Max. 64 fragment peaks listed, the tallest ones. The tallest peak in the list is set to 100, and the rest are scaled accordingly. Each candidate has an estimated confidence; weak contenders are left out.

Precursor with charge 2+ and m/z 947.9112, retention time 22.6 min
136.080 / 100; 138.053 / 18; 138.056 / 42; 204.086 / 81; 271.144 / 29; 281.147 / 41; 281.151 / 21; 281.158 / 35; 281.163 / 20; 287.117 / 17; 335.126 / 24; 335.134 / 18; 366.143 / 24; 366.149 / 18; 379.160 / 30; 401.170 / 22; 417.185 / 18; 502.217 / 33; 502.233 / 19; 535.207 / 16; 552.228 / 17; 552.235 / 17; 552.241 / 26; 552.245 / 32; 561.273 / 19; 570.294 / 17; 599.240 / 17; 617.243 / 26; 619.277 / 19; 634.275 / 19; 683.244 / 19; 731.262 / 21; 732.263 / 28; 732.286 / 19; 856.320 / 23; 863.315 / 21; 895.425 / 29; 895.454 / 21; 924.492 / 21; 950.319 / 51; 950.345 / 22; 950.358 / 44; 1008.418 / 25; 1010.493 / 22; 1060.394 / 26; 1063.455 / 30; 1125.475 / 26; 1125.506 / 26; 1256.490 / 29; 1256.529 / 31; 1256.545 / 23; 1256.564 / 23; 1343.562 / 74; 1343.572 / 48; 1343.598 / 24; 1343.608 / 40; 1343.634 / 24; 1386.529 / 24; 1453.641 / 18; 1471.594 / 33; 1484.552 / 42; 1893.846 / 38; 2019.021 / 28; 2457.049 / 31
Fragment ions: 281.151 -> y2; 895.454 -> y7; 1010.493 -> y8; 1125.506 -> y9; 1256.545 -> y10; 1343.572 -> y11; 552.241 -> b5; 1453.641 -> y12-H2O; 535.207 -> b5-NH3; 1484.552 -> b13-NH3
Peptide candidates:
#1 (-17.03)-QPTNQSMDDTREDIYV (highly likely, 90%)
Mods: cyclisation to pyroglutamate on the N-terminus
Monoisotopic mass: 1893.8051 Da
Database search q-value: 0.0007
Source protein: CD226 antigen (CD226, Q15762)
Order not shown by the fragments: Q1-Q5, T10-I14, Y15-V16

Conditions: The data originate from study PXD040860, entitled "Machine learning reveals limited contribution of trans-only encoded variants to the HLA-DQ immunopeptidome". Sampled organism(s): Homo sapiens. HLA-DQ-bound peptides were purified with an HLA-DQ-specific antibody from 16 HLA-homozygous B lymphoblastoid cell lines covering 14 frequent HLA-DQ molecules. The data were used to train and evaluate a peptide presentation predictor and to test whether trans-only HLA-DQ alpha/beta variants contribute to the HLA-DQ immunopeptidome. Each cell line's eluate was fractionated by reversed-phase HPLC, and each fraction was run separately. The sample: run type: fraction series; strain: IHW09084; material: HLA-homozygous B lymphoblastoid cells; medium: RPMI with 15% fetal bovine serum and sodium pyruvate; extract: HLA-DQ-bound peptides (SPVL3 antibody affinity eluate); fraction: RP-HPLC fraction 21. No enzymatic digestion preceded the measurement of these peptides. The peptides were measured on TripleTOF 5600.